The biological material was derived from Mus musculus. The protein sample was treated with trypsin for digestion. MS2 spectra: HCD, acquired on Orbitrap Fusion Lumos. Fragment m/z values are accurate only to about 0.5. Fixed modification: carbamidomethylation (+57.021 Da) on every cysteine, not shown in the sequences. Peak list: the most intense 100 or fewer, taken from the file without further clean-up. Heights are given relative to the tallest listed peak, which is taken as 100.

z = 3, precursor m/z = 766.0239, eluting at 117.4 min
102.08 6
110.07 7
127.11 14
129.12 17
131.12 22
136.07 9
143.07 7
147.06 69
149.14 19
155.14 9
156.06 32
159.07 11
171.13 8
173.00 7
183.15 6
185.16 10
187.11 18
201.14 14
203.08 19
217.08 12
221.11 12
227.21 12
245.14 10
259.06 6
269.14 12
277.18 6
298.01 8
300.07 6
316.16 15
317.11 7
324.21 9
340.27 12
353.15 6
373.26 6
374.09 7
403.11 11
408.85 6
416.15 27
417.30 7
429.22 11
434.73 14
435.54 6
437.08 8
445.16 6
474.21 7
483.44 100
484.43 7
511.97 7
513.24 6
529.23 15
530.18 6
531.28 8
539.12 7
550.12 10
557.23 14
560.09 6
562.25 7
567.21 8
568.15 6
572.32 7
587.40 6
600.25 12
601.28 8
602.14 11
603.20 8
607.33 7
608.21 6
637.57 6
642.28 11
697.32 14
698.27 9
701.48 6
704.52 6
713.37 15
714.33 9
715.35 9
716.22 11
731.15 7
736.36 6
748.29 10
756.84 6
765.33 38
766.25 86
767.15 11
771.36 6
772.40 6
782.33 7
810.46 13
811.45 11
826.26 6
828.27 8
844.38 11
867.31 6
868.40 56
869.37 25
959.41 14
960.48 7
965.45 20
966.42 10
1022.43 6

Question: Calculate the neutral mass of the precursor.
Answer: 2295.050 Da, i.e. (m/z − 1.00728) × 3.

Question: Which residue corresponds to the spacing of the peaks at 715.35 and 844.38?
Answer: A residue mass of 129.04, that of glutamate (E), matches the observed gap of 129.03.

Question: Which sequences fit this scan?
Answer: IGEEQSAEDAEDGPPELLFIH (0.99)

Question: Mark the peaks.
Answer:
156.06  y1
269.14  y2
416.15  y3
529.23  y4
642.28  y5
771.36  y6
868.40  y7
434.73  y7++
965.45  y8
483.44  y8++
1022.43  y9
171.13  b2
300.07  b3
429.22  b4
557.23  b5
715.35  b7
844.38  b8
959.41  b9
697.32  b7-H2O
143.07  a2
110.07  imm(H)
417.30  y3 M+1
530.18  y4 M+1
869.37  y7 M+1
960.48  b9 M+1
966.42  y8 M+1

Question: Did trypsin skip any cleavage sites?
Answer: Missed cleavages: none.

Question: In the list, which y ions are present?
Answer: y1, y2, y3, y4, y5, y6, y7, y8 and y9.

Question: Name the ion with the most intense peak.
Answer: The peak at m/z 483.44 belongs to y8++, i.e. the last 8 residues (PPELLFIH), charge 2+.

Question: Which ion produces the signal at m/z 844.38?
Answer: Peak m/z 844.38 -> b8: the first 8 residues (IGEEQSAE), charge 1+.